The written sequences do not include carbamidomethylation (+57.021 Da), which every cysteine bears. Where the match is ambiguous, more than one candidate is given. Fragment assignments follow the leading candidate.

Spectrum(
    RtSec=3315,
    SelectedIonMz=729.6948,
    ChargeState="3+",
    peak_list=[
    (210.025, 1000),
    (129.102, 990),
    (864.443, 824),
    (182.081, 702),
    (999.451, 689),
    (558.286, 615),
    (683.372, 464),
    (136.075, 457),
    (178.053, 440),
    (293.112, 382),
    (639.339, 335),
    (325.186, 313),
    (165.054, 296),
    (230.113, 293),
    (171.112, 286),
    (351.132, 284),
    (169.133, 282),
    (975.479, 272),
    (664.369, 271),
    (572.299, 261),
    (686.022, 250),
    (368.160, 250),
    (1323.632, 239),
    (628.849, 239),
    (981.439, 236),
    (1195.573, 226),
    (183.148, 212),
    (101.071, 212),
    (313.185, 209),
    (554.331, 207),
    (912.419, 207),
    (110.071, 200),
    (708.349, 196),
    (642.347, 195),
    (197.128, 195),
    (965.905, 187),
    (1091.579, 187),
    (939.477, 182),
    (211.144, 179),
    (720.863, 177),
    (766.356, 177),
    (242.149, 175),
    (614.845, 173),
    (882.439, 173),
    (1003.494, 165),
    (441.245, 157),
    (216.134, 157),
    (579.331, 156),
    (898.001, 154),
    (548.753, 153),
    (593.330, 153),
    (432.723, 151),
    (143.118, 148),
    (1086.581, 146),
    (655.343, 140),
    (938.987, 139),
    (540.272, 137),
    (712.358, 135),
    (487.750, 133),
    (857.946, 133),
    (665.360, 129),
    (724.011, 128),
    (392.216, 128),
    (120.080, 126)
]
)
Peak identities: y7 (864.443), y1 (182.081), b10 (999.451), b6 (558.286), int. PSKQLE (683.372), immonium Y (136.075), y2-H2O (293.112), int. PVQ (325.186), y8-NH3 (975.479), b13 (1323.632), b10-H2O (981.439), b12 (1195.573), immonium Q (101.071), int. PSK (313.185), int. PSKQL (554.331), b9 (912.419), y9 (1091.579), b17^2 (882.439), b19^2 (1003.494), int. QPSK (441.245), b11^2 (548.753), y7^2 (432.723), b7 (655.343), b18^2 (938.987), b6-H2O (540.272), y8-H2O^2 (487.750), prec-NH3^3 (724.011)
Peptide candidates:
1. KGSSPTPPCSPVQPSKQLEY (confidence 99%)
Mods: only the fixed ones
Chemical formula: C95H151N25O32S
Theoretical neutral mass: 2186.0678 Da
Bonds covered: 10 of 19
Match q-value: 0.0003
Neutral mass: 2186.063 Da

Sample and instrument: The origin of the sample is Homo sapiens. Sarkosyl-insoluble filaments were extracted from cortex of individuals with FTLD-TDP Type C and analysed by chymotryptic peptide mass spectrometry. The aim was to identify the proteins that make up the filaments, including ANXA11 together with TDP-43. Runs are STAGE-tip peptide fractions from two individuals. Protease used: chymotrypsin. Mass spectrometer: Q Exactive Plus. Fragmentation method: HCD.